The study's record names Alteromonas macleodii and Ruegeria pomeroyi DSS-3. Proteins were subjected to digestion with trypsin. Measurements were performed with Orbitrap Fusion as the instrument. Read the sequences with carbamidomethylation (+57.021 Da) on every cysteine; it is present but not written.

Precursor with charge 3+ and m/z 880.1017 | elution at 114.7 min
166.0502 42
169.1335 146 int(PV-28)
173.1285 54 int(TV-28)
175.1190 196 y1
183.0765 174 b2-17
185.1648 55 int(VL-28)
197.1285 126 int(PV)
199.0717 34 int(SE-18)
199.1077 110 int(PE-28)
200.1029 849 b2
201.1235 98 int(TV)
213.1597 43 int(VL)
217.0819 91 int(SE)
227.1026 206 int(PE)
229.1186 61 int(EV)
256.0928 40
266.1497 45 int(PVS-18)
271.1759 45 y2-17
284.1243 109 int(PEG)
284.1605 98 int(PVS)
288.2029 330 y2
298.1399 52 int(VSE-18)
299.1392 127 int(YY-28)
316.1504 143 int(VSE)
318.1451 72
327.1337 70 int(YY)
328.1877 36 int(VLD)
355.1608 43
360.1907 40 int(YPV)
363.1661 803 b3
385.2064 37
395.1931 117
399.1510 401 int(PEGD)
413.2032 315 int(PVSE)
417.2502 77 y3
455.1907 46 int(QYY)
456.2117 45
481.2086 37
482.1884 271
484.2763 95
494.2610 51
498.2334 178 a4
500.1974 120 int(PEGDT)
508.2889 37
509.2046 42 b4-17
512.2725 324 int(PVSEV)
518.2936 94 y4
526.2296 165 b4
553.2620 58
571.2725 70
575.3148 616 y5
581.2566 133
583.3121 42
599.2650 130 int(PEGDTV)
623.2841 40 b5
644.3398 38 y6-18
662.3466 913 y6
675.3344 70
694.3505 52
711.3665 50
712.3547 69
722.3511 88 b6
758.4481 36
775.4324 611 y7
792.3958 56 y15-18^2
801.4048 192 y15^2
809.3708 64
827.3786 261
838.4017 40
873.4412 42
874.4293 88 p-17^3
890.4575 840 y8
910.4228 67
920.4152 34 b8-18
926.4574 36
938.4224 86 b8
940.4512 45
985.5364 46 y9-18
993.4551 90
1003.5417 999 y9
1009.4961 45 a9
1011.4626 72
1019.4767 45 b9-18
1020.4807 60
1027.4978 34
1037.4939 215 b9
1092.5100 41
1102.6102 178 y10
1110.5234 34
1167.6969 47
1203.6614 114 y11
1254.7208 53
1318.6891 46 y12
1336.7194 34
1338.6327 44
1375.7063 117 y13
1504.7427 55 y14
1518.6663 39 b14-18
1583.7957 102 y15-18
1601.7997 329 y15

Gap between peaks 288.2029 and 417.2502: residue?
Gap: 129.0473 | Match: glutamate (E) | Residue mass: 129.0426

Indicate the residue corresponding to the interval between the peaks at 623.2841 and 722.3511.
Difference 99.0670, in line with valine (V) (residue mass 99.0684).

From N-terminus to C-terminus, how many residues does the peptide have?
The peptide is 24 residues long.

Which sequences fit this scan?
AQYYPVSEVPEGDTVLDISGTELR
Estimated probability: 99%
Could also be: nothing close